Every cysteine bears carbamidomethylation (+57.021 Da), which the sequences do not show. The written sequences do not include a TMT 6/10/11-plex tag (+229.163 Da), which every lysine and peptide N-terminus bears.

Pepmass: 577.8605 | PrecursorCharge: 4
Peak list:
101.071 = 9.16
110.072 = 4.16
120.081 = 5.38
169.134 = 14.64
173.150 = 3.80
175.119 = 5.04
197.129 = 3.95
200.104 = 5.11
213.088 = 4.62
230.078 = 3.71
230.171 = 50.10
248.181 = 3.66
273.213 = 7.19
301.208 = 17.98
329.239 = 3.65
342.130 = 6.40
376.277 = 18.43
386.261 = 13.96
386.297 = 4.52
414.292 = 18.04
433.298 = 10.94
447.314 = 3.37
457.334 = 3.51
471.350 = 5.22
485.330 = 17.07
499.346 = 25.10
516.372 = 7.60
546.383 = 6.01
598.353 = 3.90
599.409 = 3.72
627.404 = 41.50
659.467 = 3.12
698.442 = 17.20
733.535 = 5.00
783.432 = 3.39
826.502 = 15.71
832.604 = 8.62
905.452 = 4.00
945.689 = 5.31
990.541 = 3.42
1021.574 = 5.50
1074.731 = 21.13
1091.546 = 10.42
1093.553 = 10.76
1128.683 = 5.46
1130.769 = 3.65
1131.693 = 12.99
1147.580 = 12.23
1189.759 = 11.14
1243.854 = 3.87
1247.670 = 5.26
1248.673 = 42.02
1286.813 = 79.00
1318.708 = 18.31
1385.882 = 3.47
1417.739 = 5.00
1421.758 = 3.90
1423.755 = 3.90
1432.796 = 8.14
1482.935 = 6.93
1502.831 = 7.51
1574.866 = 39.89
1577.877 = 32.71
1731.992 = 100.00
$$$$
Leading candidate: VGLQAQPVPDEIVKK, secure
Molecular formula: C97[13C]12H185N22[15N]3O28; Calculated mass: 2307.4135 Da; Backbone bonds with an ion: 14 of 14; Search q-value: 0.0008; Protein: Ankyrin-3 (ANK3, Q12955); Location: 1177-1191; Protein's organism: Homo sapiens; Residues whose order the peaks leave open: none
Interpreted peaks:
1286.81: y7
230.17: intact tag
627.40: b4
499.35: b3
1074.73: y5
376.28: y1
698.44: b5
826.50: b6
386.26: b2
1189.76: y6
101.07: immonium Q
832.60: y3
1482.94: y9
342.13: internal PDE
945.69: y4
471.35: a3
733.54: y2
599.41: a4
329.24: b1
1385.88: y8

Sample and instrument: Organism: Homo sapiens. Experimental condition: strain: iPSC line with NKX2-1 GFP and SFTPC tdTomato reporters; material: iPSC-derived alveolar epithelial type 2 cells; genotype: doxycycline-inducible KRAS G12D in AAVS1; extract: whole proteome; tmt mix: doxycycline vs vehicle. Enzyme used for proteolysis: trypsin. The measurements were made on Q Exactive HF-X. Fragments with a clear isotope pattern were recalculated as singly charged ions.